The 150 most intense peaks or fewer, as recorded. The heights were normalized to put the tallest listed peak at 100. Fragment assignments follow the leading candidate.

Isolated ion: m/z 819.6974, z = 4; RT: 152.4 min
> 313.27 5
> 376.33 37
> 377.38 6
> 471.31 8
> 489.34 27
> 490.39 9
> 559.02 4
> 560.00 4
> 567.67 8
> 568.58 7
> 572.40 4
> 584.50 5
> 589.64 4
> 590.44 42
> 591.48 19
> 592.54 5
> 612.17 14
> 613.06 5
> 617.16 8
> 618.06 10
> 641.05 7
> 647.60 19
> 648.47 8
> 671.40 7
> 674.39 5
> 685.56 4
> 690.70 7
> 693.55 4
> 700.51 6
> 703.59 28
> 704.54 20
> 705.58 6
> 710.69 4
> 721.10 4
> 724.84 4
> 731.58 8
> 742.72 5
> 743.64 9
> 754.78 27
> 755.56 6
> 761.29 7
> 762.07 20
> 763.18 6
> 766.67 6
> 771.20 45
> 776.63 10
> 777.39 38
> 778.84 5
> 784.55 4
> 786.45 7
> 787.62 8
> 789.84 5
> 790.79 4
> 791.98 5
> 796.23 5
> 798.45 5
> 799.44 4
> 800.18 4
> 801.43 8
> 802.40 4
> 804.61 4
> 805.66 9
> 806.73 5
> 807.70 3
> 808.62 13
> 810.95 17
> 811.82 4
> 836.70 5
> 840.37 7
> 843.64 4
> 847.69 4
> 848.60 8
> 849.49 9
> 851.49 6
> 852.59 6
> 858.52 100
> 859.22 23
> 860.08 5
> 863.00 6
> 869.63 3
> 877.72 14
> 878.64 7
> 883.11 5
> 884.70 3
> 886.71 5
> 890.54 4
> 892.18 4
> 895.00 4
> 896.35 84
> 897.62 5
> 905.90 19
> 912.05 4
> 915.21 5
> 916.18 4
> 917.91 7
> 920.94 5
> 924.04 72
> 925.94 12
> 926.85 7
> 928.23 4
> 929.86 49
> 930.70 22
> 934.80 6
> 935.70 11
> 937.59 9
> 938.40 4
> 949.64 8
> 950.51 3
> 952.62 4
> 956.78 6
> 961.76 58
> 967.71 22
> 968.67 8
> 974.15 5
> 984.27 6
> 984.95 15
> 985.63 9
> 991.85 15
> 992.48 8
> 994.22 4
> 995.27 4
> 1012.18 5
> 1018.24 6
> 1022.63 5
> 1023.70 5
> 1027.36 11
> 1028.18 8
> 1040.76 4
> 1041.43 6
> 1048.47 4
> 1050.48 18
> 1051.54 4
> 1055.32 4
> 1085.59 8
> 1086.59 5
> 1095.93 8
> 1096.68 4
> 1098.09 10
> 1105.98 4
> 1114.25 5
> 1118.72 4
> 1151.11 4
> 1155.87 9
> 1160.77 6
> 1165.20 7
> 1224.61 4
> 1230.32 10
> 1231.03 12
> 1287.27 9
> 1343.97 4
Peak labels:
376.33 → y1 +K(tmt)
489.34 → y2 +L
590.44 → y3 +T
703.59 → y4 +L
877.72 → y13 2+
991.85 → y15 2+ +ID
1027.36 → y16 2+ +A
858.52 → b6
762.07 → b12 2+
805.66 → b13 2+ +S
1050.48 → b17 2+
743.64 → b18 3+ +E
777.39 → b19 3+ +T
1231.03 → b20 2+ +M
1287.27 → b21 2+ +I
896.35 → b22 3+ +L
929.86 → b23 3+ +T
967.71 → b24 3+ +L
572.40 → y3-H2O
685.56 → y4-H2O
377.38 → y1 iso1
490.39 → y2 iso1
591.48 → y3 iso1
Ranked matches:
* (tmt)-DLQ(deam)GLTVEHAIDSFREGETMILTLK(tmt) (0.85)
* none of these (0.15)
PTMs: a TMT 6/10/11-plex tag on the N-terminus, deamidation on Q3 and a TMT 6/10/11-plex tag on K25; Precursor mass error: +2.4 ppm; Intensity explained: 37%; Bonds covered: 13 of 24; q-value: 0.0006

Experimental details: Organism: Homo sapiens. The protein sample was treated with trypsin for digestion. Mass spectrometer: Orbitrap Fusion Lumos. Fragmentation method: CID. Expect fragment mass errors of up to 0.5 m/z.